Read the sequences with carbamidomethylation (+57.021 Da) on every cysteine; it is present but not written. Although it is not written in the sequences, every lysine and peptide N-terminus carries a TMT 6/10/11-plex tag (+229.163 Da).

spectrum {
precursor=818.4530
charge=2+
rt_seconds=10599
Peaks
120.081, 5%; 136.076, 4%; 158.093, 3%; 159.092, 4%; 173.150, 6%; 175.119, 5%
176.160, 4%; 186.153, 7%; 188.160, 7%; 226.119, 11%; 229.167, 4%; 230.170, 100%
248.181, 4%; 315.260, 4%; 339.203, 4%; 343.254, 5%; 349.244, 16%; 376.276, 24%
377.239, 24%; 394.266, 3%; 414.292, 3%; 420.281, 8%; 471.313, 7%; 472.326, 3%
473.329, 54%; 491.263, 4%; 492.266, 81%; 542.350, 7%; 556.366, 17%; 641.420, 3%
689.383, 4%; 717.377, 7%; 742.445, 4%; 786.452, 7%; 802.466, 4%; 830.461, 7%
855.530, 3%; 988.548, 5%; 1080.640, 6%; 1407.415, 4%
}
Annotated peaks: 376.28 (y1); 473.33 (y2); 377.24 (b1); 492.27 (b2); 717.38 (b4); 830.46 (b5); 556.37 (y3-CH4SO); 742.45 (y4-CH4SO); 855.53 (y5-CH4SO); 1080.64 (y7-CH4SO); 349.24 (a1); 689.38 (a4); 802.47 (a5); 786.45 (p-CH4SO 2+); 226.12 (int PQ); 339.20 (int PQL); 120.08 (Imm-F); 159.09 (Imm-W); 230.17 (intact tag)
Likeliest peptide: FDPQLWM(ox)PK
Assignment confidence: near certain
Modifications: oxidation on M7 | Mass error: +1.1 ppm | Bonds covered: 6 of 8 | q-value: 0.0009 | Protein: Major facilitator superfamily (MFS) profile domain-containing protein (EMIHUDRAFT_440685, R1FAZ1) | Order not fixed by the main ion series: P3-Q4, W6-M7

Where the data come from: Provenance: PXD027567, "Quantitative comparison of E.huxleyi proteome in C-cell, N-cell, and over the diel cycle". Sampled organism(s): Emiliania huxleyi. The protease used was trypsin. Instrument and fragmentation method: Q Exactive HF, HCD.